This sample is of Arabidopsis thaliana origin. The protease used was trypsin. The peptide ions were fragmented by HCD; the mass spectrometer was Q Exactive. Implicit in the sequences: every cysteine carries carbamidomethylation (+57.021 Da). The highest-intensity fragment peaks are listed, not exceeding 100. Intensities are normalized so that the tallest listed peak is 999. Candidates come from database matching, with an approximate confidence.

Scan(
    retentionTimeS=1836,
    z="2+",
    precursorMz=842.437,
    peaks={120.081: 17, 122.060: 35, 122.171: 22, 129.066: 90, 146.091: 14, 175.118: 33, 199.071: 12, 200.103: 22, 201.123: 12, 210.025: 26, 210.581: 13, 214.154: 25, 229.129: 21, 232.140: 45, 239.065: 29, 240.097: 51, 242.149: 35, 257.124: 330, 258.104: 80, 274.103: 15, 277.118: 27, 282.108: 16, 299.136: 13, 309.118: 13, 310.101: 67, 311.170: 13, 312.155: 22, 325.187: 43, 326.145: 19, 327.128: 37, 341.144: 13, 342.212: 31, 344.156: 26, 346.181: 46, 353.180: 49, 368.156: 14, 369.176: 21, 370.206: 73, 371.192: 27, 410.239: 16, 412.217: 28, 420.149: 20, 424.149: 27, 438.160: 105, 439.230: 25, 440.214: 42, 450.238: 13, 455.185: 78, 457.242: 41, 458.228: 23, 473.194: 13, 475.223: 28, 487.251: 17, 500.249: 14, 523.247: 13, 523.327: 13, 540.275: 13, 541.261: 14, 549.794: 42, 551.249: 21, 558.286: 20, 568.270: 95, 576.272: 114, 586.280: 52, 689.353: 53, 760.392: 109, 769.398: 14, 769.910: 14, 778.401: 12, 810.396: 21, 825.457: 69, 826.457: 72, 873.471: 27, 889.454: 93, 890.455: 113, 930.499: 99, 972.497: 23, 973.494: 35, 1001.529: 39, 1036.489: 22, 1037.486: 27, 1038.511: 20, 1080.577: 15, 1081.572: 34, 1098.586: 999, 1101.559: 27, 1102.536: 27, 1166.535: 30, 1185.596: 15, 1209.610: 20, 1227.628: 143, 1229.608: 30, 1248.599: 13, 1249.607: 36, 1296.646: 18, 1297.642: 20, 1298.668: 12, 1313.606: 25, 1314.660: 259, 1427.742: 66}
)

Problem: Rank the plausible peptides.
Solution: GAQLSEPAGLAITENGR
Posterior probability: 99%
Other contenders: none found

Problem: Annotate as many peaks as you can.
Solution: b2 129.066; y1 175.118; int AQ 200.103; int LS 201.123; int QL-CO 214.154; a3 229.129; y2 232.140; b3-NH3 240.097; int QL 242.149; b3 257.124; a4 342.212; y3 346.181; b4-NH3 353.180; b4 370.206; int PAGLA 410.239; b5-H2O 439.230; b5-NH3 440.214; b5 457.242; y4 475.223; y11^2 549.794; a6 558.286; b6-H2O 568.270; y5 576.272; b6 586.280; y6 689.353; y7 760.392; y15-H2O^2 769.398; y15^2 778.401; y8 873.471; y9 930.499; y10 1001.529; y11-H2O 1080.577; y11 1098.586; y12-H2O 1209.610; y12 1227.628; y13-H2O 1296.646; y13-NH3 1297.642; y13 1314.660; y14 1427.742